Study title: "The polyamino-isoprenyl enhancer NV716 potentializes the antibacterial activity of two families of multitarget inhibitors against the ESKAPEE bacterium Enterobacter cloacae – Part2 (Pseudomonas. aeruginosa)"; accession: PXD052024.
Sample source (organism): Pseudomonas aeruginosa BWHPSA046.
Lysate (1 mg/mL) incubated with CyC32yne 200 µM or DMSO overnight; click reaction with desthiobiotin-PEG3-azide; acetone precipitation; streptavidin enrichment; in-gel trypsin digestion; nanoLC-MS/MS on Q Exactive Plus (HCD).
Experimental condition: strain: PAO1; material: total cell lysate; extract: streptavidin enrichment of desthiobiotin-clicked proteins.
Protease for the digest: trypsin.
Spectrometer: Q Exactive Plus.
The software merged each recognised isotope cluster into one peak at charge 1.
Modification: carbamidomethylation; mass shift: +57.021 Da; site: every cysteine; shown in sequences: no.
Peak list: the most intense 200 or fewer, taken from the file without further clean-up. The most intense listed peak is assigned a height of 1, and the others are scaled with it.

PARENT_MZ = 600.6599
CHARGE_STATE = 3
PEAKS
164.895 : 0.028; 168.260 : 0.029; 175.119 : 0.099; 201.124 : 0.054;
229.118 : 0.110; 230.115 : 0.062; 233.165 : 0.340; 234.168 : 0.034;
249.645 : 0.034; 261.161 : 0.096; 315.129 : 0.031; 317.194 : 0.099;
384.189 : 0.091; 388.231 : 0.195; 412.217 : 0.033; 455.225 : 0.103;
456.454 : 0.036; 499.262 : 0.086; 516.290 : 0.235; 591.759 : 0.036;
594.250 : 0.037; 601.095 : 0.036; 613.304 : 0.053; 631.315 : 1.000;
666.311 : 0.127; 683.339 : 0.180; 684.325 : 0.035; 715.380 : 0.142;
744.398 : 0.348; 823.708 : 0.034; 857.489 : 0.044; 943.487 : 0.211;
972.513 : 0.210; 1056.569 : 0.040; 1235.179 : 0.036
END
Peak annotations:
175.119 y1 +R
317.194 y3 +AA
388.231 y4 +A
516.290 y5 +Q
631.315 y6 +D
744.398 y7 +I
857.489 y8 +L
972.513 y9 +D
261.161 b2 +FL
715.380 b6
943.487 b8 +ID
1056.569 b9 +L
499.262 y5-NH3
613.304 y6-H2O
455.225 b4-H2O
233.165 a2
201.124 internal-ID-CO
229.118 internal-ID
315.129 internal-DQA
384.189 internal-PDK(+43.01)
683.339 internal-PDK(+43.01)AID
234.168 a2 iso1
Proposed sequence: FLPDK(+43.01)AIDLIDQAAAR, highly likely, 85%
Chemical formula: C80H130N22O25; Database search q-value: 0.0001; Precursor neutral mass: 1798.958 Da